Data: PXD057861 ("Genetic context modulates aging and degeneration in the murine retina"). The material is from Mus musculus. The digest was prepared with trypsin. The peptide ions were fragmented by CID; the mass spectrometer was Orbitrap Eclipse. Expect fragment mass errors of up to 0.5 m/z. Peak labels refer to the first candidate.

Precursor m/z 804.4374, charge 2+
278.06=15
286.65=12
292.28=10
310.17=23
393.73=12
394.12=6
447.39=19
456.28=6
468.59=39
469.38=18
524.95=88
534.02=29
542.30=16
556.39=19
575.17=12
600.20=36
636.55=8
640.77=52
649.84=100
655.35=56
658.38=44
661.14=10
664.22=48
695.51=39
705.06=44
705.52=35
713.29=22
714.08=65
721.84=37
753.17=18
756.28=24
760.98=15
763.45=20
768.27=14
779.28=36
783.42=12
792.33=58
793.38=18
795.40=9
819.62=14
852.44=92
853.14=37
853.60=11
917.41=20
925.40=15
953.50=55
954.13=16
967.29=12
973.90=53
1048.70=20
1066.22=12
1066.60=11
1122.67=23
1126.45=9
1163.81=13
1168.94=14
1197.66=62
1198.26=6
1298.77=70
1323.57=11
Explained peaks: 310.17 = y2, 542.30 = y4, 655.35 = y5, 756.28 = y6, 852.44 = b5, 953.50 = b6, 1066.60 = b7, 1197.66 = b8, 1298.77 = b9, 292.28 = y2-H2O, 394.12 = y3-NH3, 1122.67 = y10-H2O, 1048.70 = b7-H2O, 795.40 = prec-H2O^2
Proposed sequence: [+304.2071]-YTALVTLMTQY
Probability: 0.99
PTMs: a TMTpro tag on the N-terminus | Elemental formula: C68[13C]7H119N13[15N]2O21S | Precursor mass error: +0.1 ppm | Intensity explained: 28% | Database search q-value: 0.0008 | Protein's organism: Mus musculus | Peptide ends: one end was not made by the enzyme | Residues whose order the peaks leave open: Y1-V5, Q10-Y11